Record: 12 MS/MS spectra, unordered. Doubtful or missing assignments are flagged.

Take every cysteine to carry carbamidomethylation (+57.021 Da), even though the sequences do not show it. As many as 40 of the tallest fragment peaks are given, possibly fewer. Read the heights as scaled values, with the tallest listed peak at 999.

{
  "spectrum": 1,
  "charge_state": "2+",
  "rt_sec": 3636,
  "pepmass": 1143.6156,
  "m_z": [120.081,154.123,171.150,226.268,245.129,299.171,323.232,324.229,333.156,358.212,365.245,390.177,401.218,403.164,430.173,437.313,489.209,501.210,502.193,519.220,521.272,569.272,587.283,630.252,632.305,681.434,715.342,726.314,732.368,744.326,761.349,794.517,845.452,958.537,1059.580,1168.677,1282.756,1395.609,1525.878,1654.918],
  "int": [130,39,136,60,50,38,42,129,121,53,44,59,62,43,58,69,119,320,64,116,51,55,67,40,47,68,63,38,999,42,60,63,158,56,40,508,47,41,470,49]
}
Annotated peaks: 120.081 [immonium F] | 245.129 [internal PF] | 299.171 [internal NAL] | 324.229 [internal LPI] | 333.156 [internal FNA] | 358.212 [y3] | 390.177 [internal GFNA] | 430.173 [b4-H2O] | 437.313 [internal LPIL] | 489.209 [internal PNYN] | 501.210 [b5-H2O] | 502.193 [b5-NH3] | 519.220 [b5] | 521.272 [y4] | 632.305 [b6] | 681.434 [internal PFLPIL] | 715.342 [y6-NH3] | 732.368 [y6] | 744.326 [b7-NH3] | 761.349 [b7] | 845.452 [y7] | 958.537 [y8] | 1168.677 [y10] | 1525.878 [y13] | 1654.918 [y14]
Rank 1: EGFNALEPFLPILIPNYNPK (90%)
Precursor neutral mass: 2285.217 Da

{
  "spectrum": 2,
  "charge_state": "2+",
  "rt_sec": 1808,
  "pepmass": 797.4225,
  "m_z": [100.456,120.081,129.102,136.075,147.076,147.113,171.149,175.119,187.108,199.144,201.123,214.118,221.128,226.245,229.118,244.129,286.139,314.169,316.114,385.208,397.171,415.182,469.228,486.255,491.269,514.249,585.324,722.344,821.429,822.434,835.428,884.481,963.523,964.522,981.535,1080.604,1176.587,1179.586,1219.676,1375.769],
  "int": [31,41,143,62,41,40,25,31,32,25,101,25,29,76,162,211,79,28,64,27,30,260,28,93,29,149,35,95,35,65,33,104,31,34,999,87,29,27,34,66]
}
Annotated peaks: 129.102 [y1-H2O] | 147.113 [y1] | 171.149 [internal VV-CO] | 199.144 [internal VV] | 201.123 [a2] | 229.118 [b2] | 286.139 [internal ADV] | 314.169 [internal DVV] | 316.114 [internal EAD] | 385.208 [internal ADVV] | 397.171 [b4-H2O] | 415.182 [b4] | 486.255 [a5] | 491.269 [y9^2] | 514.249 [b5] | 884.481 [y8] | 963.523 [y9-H2O] | 964.522 [y9-H2O 13C] | 981.535 [y9] | 1080.604 [y10]
Rank 1: VEADVVPPQVQGDLK (90%)
Precursor neutral mass: 1592.830 Da

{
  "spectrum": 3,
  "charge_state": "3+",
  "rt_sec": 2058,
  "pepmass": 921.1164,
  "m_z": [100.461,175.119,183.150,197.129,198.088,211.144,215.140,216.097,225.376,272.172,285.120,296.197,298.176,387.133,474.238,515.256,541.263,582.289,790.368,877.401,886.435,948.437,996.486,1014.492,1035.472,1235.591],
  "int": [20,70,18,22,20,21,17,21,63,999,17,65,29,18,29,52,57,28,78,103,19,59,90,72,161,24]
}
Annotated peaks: 175.119 [y1] | 183.150 [internal PL-CO] | 197.129 [b2-H2O] | 198.088 [internal SQ-H2O] | 211.144 [internal PL] | 215.140 [b2] | 216.097 [internal SQ] | 272.172 [y2] | 296.197 [b3-H2O] | 298.176 [internal PLS] | 387.133 [internal CPE] | 474.238 [b4] | 515.256 [y5] | 541.263 [internal PESVQ] | 790.368 [y8] | 877.401 [y9] | 886.435 [b8] | 948.437 [y10] | 996.486 [b9-H2O] | 1014.492 [b9] | 1035.472 [y11] | 1235.591 [y13]
Rank 1: LTVCPESVQPLSSQSLSASSSTGADPR (90%)
Precursor neutral mass: 2760.327 Da

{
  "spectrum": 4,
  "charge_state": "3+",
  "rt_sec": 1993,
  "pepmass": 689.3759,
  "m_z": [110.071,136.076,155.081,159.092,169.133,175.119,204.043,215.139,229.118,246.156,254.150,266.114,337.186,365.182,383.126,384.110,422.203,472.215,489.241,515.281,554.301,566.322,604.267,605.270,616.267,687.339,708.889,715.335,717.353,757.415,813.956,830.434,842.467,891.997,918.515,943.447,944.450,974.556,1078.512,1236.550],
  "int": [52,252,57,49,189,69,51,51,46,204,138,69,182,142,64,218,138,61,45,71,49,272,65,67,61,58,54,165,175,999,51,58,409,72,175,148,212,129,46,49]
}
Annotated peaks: 155.081 [internal GP] | 175.119 [y1] | 229.118 [internal ID] | 254.150 [internal GPV] | 266.114 [b3-H2O] | 365.182 [b4-H2O] | 422.203 [b5-H2O] | 554.301 [y6] | 566.322 [y12^2] | 708.889 [y15^2] | 757.415 [y16^2] | 813.956 [y17^2] | 842.467 [y18^2] | 891.997 [y19^2] | 918.515 [y10]
Rank 1: EGPVGLPGIDGRPGPIGPAGPR (90%)
Precursor neutral mass: 2065.106 Da

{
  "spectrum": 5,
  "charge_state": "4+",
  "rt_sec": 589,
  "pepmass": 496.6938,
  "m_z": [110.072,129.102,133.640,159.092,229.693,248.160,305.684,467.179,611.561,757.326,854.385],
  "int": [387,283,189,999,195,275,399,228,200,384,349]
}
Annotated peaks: 110.072 [immonium H] | 129.102 [y1-H2O] | 159.092 [immonium W] | 248.160 [y2] | 757.326 [y6] | 854.385 [y7]
Rank 1: NCHCEDGWAPPHCDTK (60%)
Precursor neutral mass: 1982.746 Da

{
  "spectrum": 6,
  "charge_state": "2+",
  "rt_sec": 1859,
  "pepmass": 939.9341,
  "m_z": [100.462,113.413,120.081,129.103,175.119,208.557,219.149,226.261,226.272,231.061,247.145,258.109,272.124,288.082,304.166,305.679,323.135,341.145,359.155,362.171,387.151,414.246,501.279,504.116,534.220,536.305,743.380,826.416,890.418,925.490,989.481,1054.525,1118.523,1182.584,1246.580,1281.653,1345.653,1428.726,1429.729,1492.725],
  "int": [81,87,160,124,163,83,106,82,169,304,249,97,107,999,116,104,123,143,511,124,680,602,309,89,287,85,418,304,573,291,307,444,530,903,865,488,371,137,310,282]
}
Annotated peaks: 120.081 [immonium F] | 175.119 [y1] | 219.149 [internal VF-CO] | 231.061 [b2] | 247.145 [internal VF] | 258.109 [internal QE] | 272.124 [internal DGV] | 288.082 [b3] | 304.166 [internal GVF] | 359.155 [a4] | 387.151 [b4] | 414.246 [y4] | 501.279 [y5] | 534.220 [b5] | 743.380 [y7] | 826.416 [y8-CH4SO] | 890.418 [y8] | 925.490 [y9-CH4SO] | 989.481 [y9] | 1054.525 [y10-CH4SO] | 1118.523 [y10] | 1182.584 [y11-CH4SO] | 1246.580 [y11] | 1281.653 [y12-CH4SO] | 1345.653 [y12] | 1428.726 [y13-CH4SO] | 1492.725 [y13]
Rank 1: DDGVFVQEVM(+15.99)QNSPAAR (99%)
Precursor neutral mass: 1877.854 Da

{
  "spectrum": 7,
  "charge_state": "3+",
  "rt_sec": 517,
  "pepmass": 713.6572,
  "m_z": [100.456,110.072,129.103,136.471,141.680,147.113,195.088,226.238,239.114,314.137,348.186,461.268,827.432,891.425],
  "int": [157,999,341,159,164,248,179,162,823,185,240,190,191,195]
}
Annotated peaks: 110.072 [immonium H] | 129.103 [y1-H2O] | 147.113 [y1] | 239.114 [b2] | 348.186 [y3] | 461.268 [y4] | 827.432 [y8-CH4SO] | 891.425 [y8]
Rank 1: HTHIDKPDCSGPAM(+15.99)DISNK (90%)
Precursor neutral mass: 2137.950 Da

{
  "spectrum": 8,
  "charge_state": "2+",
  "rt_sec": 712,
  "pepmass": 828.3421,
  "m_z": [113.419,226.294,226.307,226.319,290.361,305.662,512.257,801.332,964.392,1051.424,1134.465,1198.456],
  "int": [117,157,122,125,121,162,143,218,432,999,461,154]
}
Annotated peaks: 512.257 [y4] | 801.332 [y6] | 964.392 [y7] | 1051.424 [y8] | 1134.465 [y9-CH4SO] | 1198.456 [y9]
Rank 1: ASADLM(+15.99)SYCEEHAR (90%)
Precursor neutral mass: 1654.670 Da

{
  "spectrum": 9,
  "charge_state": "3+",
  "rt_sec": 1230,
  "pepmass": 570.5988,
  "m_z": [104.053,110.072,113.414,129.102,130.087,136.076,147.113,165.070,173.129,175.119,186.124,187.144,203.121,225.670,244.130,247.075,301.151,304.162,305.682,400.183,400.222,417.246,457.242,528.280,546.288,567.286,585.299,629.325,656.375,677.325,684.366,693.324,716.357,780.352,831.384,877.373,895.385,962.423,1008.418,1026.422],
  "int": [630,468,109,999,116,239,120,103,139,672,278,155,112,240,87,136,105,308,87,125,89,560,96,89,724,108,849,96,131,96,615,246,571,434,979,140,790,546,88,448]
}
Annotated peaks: 104.053 [immonium M] | 175.119 [y1] | 186.124 [b2] | 244.130 [internal KD] | 247.075 [internal MD] | 301.151 [b3] | 304.162 [y2] | 400.222 [y3-NH3] | 417.246 [y3] | 457.242 [b5] | 528.280 [y4-H2O] | 546.288 [y4] | 567.286 [b7-H2O] | 585.299 [b7] | 629.325 [y5-CH4SO] | 656.375 [a8] | 684.366 [b8] | 693.324 [y5] | 716.357 [y6-CH4SO] | 780.352 [y6] | 831.384 [y7-CH4SO] | 877.373 [y7-H2O] | 895.385 [y7] | 962.423 [y8-CH4SO] | 1008.418 [y8-H2O] | 1026.422 [y8]
Rank 1: GKDGVGAVMDSM(+15.99)ELER (99%)
Precursor neutral mass: 1708.775 Da

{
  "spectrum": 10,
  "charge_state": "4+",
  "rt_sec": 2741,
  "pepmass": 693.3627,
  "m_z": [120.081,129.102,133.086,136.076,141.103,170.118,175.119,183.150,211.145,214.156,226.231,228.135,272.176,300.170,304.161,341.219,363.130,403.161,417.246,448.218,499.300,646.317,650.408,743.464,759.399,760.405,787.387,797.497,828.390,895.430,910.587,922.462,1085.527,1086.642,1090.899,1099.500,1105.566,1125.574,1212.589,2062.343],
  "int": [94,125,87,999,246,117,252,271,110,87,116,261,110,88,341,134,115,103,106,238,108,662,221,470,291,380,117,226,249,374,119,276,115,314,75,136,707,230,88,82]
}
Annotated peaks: 175.119 [y1] | 304.161 [y2] | 341.219 [internal LVQ] | 448.218 [y7^2] | 828.390 [b7] | 895.430 [y7] | 1099.500 [b10] | 1105.566 [y9] | 1212.589 [b11]
Rank 1: KLNNDENVDGLLVQLPLPEHIDER (90%)
Precursor neutral mass: 2769.422 Da

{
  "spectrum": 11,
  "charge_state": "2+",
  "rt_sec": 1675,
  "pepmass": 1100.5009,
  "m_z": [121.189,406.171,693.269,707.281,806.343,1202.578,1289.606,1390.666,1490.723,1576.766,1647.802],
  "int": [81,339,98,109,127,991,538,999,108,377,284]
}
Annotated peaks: 406.171 [b3] | 693.269 [b6-H2O] | 707.281 [y6] | 806.343 [y7] | 1202.578 [y11] | 1289.606 [y12] | 1390.666 [y13] | 1576.766 [y15] | 1647.802 [y16]
Rank 1: NYQM(+15.99)ASVTSPSLVVECGGER (90%)
Precursor neutral mass: 2198.987 Da

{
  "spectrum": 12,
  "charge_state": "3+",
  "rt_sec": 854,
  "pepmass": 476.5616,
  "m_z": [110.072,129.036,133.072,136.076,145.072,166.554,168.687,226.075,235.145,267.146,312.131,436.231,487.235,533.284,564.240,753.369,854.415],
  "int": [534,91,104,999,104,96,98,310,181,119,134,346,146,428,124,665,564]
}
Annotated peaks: 110.072 [immonium H] | 136.076 [immonium Y] | 235.145 [a2] | 267.146 [y5^2] | 312.131 [internal SSH] | 436.231 [y4] | 487.235 [y9-H2O^2] | 533.284 [y5] | 753.369 [y7] | 854.415 [y8]
Rank 1: VYSSHTGYPGGFR (90%)
Precursor neutral mass: 1426.663 Da

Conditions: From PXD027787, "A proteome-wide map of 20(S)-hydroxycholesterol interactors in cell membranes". Taxon: Mus musculus. Biotinylated probe pulldowns from NIH3T3 cell lysates; on-bead reduction, alkylation and trypsin digestion; C18 stage-tip desalting; TMT6/TMT10 labelling or label-free; Orbitrap Eclipse with real-time search and Q Exactive HF. Protease for the digest: trypsin. Fragmentation mode: HCD.